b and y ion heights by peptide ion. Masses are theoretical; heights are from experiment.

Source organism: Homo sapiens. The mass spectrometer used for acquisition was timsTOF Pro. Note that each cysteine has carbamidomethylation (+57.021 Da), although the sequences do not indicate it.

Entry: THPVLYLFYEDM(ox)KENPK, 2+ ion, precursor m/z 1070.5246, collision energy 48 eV
-----
239.114 568 (b2)
244.166 529 (y2)
358.208 1000 (y3)
435.235 306 (b4)
548.319 359 (b5)
762.381 466 (y6)
824.466 286 (b7)
877.408 539 (y7)
971.535 320 (b8)
1169.514 306 (y9)
1429.667 495 (y11)
-----

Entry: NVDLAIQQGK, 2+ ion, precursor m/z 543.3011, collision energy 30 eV
-----
460.251 1000 (y4)
573.336 604 (y5)
644.373 299 (y6)
757.457 567 (y7)
872.484 433 (y8)
-----

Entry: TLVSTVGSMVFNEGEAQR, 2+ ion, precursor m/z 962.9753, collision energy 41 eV
-----
215.139 365 (b2)
314.207 428 (b3)
374.215 194 (y3)
401.239 508 (b4)
502.287 605 (b5)
503.257 164 (y4)
560.279 756 (y5)
601.356 381 (b6)
658.377 395 (b7)
689.321 281 (y6)
745.409 214 (b8)
803.364 646 (y7)
876.450 438 (b9)
950.433 1000 (y8)
975.518 187 (b10)
1049.501 348 (y9)
1122.586 157 (b11)
1180.542 254 (y10)
1267.574 488 (y11)
1324.595 602 (y12)
1423.663 211 (y13)
1524.711 278 (y14)
1551.736 241 (b15)
1611.743 191 (y15)
-----

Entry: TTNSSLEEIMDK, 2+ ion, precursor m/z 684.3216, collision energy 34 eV
-----
393.180 734 (y3)
506.264 1000 (y4)
635.307 653 (y5)
764.349 766 (y6)
862.379 403 (b8)
877.434 726 (y7)
964.466 436 (y8)
1051.498 185 (y9)
1165.541 460 (y10)
1266.588 476 (y11)
-----